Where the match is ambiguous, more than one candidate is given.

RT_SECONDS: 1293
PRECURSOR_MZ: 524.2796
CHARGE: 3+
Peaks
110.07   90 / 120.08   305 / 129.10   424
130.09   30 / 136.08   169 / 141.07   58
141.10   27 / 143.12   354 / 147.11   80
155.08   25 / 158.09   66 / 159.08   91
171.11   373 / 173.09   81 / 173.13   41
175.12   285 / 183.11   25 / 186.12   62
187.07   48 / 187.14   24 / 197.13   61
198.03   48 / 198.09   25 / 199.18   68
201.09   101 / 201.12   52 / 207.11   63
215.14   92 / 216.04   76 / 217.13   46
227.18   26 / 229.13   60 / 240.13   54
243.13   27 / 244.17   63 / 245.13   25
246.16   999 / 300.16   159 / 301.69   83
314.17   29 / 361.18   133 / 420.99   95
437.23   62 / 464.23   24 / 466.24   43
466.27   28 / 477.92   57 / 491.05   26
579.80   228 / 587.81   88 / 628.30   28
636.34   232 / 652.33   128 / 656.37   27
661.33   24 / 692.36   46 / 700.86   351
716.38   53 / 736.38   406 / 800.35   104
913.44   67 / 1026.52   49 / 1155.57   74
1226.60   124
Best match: VAELLGDRQIDDAR, high, 99%
Mods: none; Formula: C65H111N21O24; Explained intensity: 58%; Bonds covered: 8 of 13; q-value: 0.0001; Observed mass: 1569.817 Da
Identified fragments:
| m/z | ion |
|---|---|
| 143.12 | a2 |
| 158.09 | y1-NH3 |
| 159.08 | internal-DA-CO |
| 171.11 | b2 |
| 173.09 | internal-AE-CO |
| 175.12 | y1 |
| 187.07 | internal-DA |
| 199.18 | internal-LL-CO |
| 201.09 | internal-AE |
| 215.14 | internal-EL-CO |
| 227.18 | internal-LL |
| 229.13 | y2-NH3 |
| 243.13 | internal-EL |
| 246.16 | y2 |
| 300.16 | b3 |
| 314.17 | internal-AEL |
| 361.18 | y3 |
| 437.23 | y7++ |
| 579.80 | y10++ |
| 636.34 | y11++ |
| 700.86 | y12++ |
| 736.38 | y13++ |

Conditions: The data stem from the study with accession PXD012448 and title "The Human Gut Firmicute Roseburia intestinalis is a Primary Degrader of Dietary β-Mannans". The biological source of the sample is Roseburia intestinalis L1-82. Experimental condition: strain: L1-82; genome: PRJNA30005; medium: YCFA with 0.5% glucose; time: mid-exponential phase. Digestion protease: trypsin. The peptide ions were fragmented by HCD; the mass spectrometer was Q Exactive.